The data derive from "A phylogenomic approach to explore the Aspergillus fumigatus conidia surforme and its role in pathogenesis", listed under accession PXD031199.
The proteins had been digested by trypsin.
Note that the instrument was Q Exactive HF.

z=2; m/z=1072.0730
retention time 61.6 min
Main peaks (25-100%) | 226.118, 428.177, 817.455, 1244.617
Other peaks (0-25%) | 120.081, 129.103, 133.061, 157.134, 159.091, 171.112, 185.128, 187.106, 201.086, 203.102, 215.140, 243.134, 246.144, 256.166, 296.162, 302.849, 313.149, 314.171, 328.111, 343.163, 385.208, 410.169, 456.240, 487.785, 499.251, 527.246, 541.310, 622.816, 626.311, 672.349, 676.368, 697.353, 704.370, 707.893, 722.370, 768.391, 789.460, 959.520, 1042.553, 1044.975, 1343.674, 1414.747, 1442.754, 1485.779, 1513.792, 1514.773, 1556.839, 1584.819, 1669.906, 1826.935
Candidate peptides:
#1 ALAERYLPQSDVVAAIEALN (0.99)
Mods: none; Matched intensity: 78%; Order not shown by the fragments: A1-L2, P8-Q9, S10-D11, I16-E17
Fragment annotation: 133.06 y1, 157.13 a2, 171.11 internal VA, 185.13 b2, 201.09 internal AE, 215.14 internal IE-CO, 226.12 internal PQ, 243.13 internal IE, 246.14 y2, 256.17 b3, 296.16 internal LAE-H2O, 313.15 internal PQS, 314.17 internal LAE, 385.21 b4, 428.18 internal PQSD, 527.25 internal PQSDV, 541.31 b5, 622.82 b11++, 626.31 internal PQSDVV, 672.35 b12++, 704.37 b6, 789.46 a7, 817.46 b7, 1042.55 b9, 1244.62 b11, 1343.67 b12, 1442.75 b13, 1513.79 b14, 1556.84 a15, 1584.82 b15, 1826.94 b17